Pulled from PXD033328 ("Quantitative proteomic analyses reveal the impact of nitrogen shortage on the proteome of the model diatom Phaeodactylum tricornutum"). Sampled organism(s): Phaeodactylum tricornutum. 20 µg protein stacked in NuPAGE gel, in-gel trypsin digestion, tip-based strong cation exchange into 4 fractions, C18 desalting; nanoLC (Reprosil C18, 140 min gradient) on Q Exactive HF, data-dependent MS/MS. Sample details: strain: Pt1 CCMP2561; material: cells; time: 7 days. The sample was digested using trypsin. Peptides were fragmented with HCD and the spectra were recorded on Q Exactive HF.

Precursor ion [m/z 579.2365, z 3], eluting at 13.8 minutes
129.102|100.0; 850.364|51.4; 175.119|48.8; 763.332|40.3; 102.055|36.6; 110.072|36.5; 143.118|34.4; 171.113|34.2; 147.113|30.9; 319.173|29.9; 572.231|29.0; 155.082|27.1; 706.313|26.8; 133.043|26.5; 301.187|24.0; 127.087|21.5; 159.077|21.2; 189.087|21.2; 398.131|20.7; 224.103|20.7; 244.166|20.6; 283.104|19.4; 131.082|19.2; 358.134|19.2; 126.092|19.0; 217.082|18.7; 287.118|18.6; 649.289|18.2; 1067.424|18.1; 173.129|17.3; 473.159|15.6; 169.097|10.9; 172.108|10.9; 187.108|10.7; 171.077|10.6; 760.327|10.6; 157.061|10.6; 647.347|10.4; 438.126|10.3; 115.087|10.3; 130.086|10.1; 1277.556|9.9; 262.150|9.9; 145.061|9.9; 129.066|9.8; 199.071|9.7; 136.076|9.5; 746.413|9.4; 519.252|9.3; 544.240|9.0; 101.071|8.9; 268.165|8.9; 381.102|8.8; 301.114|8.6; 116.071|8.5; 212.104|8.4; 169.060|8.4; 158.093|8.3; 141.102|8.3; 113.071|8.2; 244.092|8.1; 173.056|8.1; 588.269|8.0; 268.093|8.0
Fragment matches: 101.07 imm Q | 102.06 imm E | 133.04 imm C(cam) | 145.06 a2 | 158.09 y1-17 | 173.06 b2 | 175.12 y1 | 262.15 y2 | 301.11 internal GQD | 319.17 y3 | 358.13 b4 | 473.16 b5 | 544.24 y5-18 | 572.23 b6 | 649.29 y6 | 706.31 y7 | 763.33 y8 | 850.36 y9 | 1067.42 y11
Sequence: N[Deamidated]GGQDVPGC[Carbamidomethyl]SGGSNEGSR
Confidence in the match: 95%
Mods: deamidation on N1 and carbamidomethylation on C9
Formula: C64H102N24O31S
Monoisotopic mass: 1734.6864 Da
Explained intensity: 35%
Cleavages seen: 12 of 17
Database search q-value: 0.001
Precursor neutral mass: 1734.688 Da